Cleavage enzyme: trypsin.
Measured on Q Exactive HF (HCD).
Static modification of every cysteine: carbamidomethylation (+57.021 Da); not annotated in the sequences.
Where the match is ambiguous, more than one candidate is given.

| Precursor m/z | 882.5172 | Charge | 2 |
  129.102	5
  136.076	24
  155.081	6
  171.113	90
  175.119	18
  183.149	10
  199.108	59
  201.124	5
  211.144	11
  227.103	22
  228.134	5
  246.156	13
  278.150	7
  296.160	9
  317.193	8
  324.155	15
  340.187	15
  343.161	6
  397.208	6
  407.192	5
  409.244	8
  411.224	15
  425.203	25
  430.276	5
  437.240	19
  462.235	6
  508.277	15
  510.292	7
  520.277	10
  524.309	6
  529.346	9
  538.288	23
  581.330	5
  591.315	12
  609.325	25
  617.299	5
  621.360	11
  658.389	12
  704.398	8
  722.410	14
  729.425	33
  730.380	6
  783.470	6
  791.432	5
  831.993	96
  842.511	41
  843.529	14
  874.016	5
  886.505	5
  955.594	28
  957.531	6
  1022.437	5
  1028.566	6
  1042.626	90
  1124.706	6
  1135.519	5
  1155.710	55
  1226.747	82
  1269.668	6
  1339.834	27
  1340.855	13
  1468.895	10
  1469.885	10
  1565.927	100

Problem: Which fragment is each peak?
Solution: y1 +R at 175.119 | y2 +A at 246.156 | y3 +A at 317.193 | y4 +I at 430.276 | y5 +V at 529.346 | y6 +E at 658.389 | y7 +A at 729.425 | y8 +L at 842.511 | y9 +I at 955.594 | y10 +S at 1042.626 | y11 +I at 1155.710 | y12 +A at 1226.747 | y13 +I at 1339.834 | y15 +PE at 1565.927 | y15²⁺ at 783.470 | y16²⁺ +P at 831.993 | b2 +TP at 199.108 | b3 +P at 296.160 | b4 +E at 425.203 | b5 +I at 538.288 | b6 +A at 609.325 | b7 +I at 722.410 | b3-H2O at 278.150 | b4-H2O at 407.192 | b5-H2O at 520.277 | b6-H2O at 591.315 | b7-H2O at 704.398 | b8-H2O at 791.432 | a2 at 171.113 | a4 at 397.208 | a5 at 510.292 | a6 at 581.330 | int(IS) at 201.124 | int(PE) at 227.103 | int(PPE) at 324.155 | int(PEI) at 340.187 | int(PEIA) at 411.224 | int(PPEI) at 437.240 | int(PPEIA) at 508.277 | int(PEIAI) at 524.309 | int(PPEIAI) at 621.360

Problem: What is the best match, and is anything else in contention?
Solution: TPPEIAISILAEVIAAR
Confidence: high, 99%
Other possibilities: none found

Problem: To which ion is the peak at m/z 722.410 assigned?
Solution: The m/z 722.410 peak is b7, meaning the first 7 residues (TPPEIAI), charge 1+.

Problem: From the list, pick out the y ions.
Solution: y1, y2, y3, y4, y5, y6, y7, y8, y9, y10, y11, y12, y13, y15 and y16.

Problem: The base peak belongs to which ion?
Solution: Peak m/z 1565.927 -> y15: the last 15 residues (PEIAISILAEVIAAR), charge 1+.